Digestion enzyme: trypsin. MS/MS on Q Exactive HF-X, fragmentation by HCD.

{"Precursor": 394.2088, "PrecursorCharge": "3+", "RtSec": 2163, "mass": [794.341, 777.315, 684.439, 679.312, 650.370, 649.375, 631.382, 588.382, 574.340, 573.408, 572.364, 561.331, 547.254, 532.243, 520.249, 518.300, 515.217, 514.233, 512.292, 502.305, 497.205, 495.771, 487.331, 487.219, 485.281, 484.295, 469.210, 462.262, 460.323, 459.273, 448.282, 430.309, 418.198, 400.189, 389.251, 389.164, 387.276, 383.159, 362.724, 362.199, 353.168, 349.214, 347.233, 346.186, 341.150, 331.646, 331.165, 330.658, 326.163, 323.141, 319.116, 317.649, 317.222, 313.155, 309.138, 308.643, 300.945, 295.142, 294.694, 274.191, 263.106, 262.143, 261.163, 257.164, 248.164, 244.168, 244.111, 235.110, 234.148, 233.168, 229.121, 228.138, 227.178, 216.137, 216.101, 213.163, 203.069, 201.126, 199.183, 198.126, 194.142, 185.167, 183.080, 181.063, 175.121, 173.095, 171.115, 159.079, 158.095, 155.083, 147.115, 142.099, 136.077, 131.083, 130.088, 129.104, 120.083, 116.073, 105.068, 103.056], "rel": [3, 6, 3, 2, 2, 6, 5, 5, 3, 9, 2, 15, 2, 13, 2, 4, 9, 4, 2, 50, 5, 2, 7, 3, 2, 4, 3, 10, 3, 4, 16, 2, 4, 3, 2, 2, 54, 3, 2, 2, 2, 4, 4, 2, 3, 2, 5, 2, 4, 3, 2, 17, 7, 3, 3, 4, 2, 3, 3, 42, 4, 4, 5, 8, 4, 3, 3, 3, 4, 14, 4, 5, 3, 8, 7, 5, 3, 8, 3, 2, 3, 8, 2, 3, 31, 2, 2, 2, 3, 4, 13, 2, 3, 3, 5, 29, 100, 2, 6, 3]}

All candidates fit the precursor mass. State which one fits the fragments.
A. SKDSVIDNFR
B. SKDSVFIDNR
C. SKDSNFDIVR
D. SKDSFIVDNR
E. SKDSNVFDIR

Candidate C, SKDSNFDIVR. Count of matched b and y ions: 4 for A, 4 for B, 12 for C, 4 for D and 6 for E.

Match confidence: 0.98
Peak identities:
175.121	y1
274.191	y2
387.276	y3
194.142	y3++
502.305	y4
649.375	y5
216.137	b2
331.165	b3
418.198	b4
532.243	b5
679.312	b6
794.341	b7
158.095	y1-NH3
257.164	y2-NH3
484.295	y4-H2O
485.281	y4-NH3
198.126	b2-H2O
313.155	b3-H2O
400.189	b4-H2O
514.233	b5-H2O
515.217	b5-NH3
331.646	b6-NH3++
777.315	b7-NH3
389.164	b7-NH3++
185.167	IV-CO internal
201.126	DI-CO internal
203.069	DS internal
213.163	IV internal
229.121	DI internal
235.110	FD-CO internal
263.106	FD internal
120.083	imm. F
Likely interfering peptide: EATGLGLK, charge 2, m/z 394.73; its peaks: y1 147.115, y3 317.222, y4 430.309, y5 487.331, y6 588.382